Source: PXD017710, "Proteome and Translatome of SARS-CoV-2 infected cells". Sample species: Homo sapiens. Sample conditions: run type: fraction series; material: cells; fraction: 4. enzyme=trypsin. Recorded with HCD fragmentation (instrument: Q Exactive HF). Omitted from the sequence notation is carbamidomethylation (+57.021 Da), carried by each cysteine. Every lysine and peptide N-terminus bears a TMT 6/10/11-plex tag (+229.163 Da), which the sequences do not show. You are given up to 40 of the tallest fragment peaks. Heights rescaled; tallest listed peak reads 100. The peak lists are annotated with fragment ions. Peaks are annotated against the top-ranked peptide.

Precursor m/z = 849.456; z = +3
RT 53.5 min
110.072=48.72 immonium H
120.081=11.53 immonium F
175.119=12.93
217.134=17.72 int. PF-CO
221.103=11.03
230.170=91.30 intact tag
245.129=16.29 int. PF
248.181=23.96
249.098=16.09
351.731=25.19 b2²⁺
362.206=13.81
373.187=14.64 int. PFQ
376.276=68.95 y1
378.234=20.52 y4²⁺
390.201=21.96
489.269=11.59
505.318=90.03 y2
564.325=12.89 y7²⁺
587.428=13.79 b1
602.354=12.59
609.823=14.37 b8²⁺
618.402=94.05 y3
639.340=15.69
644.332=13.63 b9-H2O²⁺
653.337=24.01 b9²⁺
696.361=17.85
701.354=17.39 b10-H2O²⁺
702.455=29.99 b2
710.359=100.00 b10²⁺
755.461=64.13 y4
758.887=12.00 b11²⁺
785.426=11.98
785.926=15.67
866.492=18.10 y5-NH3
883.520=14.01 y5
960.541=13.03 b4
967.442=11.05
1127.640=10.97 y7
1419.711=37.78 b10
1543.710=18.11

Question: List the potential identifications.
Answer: KDEESGGGSNPFQHLEK (confidence 0.99)